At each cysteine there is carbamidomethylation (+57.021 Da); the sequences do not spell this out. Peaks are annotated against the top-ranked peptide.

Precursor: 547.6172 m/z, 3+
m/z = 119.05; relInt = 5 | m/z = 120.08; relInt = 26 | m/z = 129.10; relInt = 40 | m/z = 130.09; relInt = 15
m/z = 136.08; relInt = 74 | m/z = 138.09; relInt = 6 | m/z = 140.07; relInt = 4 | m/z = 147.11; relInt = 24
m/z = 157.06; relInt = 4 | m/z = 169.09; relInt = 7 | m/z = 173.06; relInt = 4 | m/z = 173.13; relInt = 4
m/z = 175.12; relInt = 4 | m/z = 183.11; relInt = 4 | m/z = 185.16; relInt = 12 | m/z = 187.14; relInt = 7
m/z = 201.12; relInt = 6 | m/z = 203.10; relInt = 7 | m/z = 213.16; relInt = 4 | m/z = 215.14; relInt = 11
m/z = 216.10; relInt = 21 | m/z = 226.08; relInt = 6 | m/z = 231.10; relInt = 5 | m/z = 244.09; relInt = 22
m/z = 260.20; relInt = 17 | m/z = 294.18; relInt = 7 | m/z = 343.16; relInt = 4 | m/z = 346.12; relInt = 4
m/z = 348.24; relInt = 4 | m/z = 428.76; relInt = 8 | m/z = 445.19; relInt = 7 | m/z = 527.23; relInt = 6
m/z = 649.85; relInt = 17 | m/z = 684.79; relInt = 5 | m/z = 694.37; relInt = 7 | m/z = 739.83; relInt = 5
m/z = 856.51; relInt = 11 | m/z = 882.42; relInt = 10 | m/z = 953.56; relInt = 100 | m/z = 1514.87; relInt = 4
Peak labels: 129.10 (y1-H2O), 130.09 (y1-NH3), 147.11 (y1), 173.13 (int VT-CO), 183.11 (int VT-H2O), 201.12 (int VT), 203.10 (int TE-CO), 216.10 (a2), 226.08 (b2-H2O), 231.10 (int TE), 244.09 (b2), 260.20 (y2), 343.16 (b3), 346.12 (int TED), 428.76 (y7++), 445.19 (int VTED), 649.85 (y11++), 856.51 (y7), 953.56 (y8)
Assignment: NEVTEDPPKIEELK
Probability: 90%
Formula: C71H117N17O27 | Calculated monoisotopic mass: 1639.8305 Da | Backbone bonds with an ion: 6 of 13 | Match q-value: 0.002 | Observed mass: 1639.830 Da | Order not fixed by the main ion series: N1-E2, T4-D6, P8-E12

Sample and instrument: The sample under study is from Flavobacterium johnsoniae. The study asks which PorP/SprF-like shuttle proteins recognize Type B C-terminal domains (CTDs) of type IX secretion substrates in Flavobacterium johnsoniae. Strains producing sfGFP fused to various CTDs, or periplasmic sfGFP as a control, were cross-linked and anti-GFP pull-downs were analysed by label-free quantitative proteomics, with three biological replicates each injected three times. Conditions of this sample: strain: CJ1827 (streptomycin-resistant derivative of ATCC 17061); material: cell lysate; medium: Casitone Yeast Extract (CYE); extract: anti-GFP co-immunoprecipitation after DSSO cross-linking. The digestion used trypsin. What were the spectra measured on? Q Exactive Plus. Charge deconvolution was applied to those fragments whose charge was readable.